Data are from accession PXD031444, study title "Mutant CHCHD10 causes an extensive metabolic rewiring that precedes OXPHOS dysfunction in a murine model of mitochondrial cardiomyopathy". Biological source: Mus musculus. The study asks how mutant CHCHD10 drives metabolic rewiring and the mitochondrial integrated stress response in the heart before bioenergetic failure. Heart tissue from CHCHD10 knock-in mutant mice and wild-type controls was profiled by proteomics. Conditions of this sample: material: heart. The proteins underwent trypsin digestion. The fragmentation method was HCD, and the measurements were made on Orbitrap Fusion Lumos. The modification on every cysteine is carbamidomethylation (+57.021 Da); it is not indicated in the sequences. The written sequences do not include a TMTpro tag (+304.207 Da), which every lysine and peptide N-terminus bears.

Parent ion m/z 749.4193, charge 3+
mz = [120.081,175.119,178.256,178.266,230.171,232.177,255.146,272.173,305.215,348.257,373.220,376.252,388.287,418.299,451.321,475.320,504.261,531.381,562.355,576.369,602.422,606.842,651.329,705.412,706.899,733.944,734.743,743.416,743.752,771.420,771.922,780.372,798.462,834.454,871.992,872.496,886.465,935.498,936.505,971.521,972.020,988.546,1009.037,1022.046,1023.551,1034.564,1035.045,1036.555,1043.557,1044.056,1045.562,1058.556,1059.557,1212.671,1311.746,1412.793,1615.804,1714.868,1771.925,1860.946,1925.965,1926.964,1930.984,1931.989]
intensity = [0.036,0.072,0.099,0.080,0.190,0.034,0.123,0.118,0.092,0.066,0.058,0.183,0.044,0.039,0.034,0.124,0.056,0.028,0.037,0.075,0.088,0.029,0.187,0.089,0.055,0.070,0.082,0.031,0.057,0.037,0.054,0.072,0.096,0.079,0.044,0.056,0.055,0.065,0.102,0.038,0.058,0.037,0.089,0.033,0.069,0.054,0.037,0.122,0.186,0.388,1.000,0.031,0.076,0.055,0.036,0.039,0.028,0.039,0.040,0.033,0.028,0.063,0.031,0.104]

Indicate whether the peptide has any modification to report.
No, there is none to report.

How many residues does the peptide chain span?
14 residues long.

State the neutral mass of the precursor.
2245.236 Da, obtained as 3 × (m/z − 1.00728).

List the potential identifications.
AVTEETVKEFMTPR, 0.99

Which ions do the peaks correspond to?
175.119 (y1), 272.173 (y2), 373.220 (y3), 504.261 (y4), 651.329 (y5), 780.372 (y6), 1212.671 (y7), 606.842 (y7²⁺), 1311.746 (y8), 1412.793 (y9), 706.899 (y9²⁺), 771.420 (y10²⁺), 1771.925 (y12), 886.465 (y12²⁺), 376.252 (b1), 475.320 (b2), 576.369 (b3), 705.412 (b4), 834.454 (b5), 935.498 (b6), 1034.564 (b7), 733.944 (b8²⁺), 798.462 (b9²⁺), 871.992 (b10²⁺), 255.146 (y2-NH3), 348.257 (a1), 743.416 (precursor-H2O³⁺), 120.081 (imm(F)), 305.215 (cleaved tag), 743.752 (precursor-H2O³⁺ M+1), 771.922 (y10²⁺ M+1), 872.496 (b10²⁺ M+1)

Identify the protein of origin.
Tryptophan--tRNA ligase, cytoplasmic (Wars1, P32921), residues 455 to 468.